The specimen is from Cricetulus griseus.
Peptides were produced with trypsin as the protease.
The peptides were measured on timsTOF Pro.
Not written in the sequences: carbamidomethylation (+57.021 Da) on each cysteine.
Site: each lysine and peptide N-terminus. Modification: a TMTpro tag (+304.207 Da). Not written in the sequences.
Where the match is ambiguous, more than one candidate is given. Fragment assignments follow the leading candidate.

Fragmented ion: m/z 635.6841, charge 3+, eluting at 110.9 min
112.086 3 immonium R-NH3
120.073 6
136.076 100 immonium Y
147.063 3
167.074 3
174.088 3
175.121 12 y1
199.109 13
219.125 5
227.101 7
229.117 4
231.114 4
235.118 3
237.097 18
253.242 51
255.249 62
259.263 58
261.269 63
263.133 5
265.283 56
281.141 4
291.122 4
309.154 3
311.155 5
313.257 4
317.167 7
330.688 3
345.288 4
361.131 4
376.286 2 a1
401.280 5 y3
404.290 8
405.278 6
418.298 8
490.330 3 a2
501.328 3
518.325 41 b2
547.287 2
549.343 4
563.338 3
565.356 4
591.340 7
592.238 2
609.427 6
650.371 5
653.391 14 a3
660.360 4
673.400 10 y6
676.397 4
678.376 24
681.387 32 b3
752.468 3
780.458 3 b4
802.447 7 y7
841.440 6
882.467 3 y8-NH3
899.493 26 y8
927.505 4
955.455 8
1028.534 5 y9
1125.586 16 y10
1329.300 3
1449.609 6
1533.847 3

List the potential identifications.
VNYVPEPENSALLR - 99%

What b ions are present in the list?
b2, b3 and b4.

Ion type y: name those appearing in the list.
y1, y3, y6, y7, y8, y9 and y10.

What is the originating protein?
26S proteasome non-ATPase regulatory subunit 2 (Psmd2, A0A061IBI6), residues 237 to 250 (not unique: other genes encoding it, 1).

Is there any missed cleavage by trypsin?
None were missed.